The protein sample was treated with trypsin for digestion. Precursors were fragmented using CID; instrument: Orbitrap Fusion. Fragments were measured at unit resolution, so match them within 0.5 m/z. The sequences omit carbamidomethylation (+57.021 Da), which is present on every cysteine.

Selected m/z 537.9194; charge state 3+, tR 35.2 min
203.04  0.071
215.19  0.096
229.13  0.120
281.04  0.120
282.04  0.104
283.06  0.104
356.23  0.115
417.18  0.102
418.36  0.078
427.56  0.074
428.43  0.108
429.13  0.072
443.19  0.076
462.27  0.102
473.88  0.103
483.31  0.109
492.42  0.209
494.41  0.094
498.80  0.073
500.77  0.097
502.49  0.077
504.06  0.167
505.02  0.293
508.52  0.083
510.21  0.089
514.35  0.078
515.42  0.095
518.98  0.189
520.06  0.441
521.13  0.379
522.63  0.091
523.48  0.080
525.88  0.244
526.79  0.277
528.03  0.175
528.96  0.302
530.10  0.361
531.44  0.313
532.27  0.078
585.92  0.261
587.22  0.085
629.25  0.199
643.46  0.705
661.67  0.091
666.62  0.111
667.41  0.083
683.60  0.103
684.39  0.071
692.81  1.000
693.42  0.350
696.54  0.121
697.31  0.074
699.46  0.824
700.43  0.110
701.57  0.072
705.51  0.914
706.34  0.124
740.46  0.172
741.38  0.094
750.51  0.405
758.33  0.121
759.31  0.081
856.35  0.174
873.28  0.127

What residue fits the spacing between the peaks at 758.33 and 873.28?
The two peaks differ by 114.95; this matches aspartate (D), residue mass 115.03.

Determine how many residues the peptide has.
The peptide has 14 residues.

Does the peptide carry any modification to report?
No, none.

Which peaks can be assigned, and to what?
417.18: y3
530.10: y4
629.25: y5
758.33: y6
873.28: y7
661.67: y11^2
705.51: y12^2
203.04: b2
427.56: b8^2
492.42: b9^2
666.62: b12^2
740.46: b13^2

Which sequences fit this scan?
#1 SDSAHQIDEVLHFN: 99%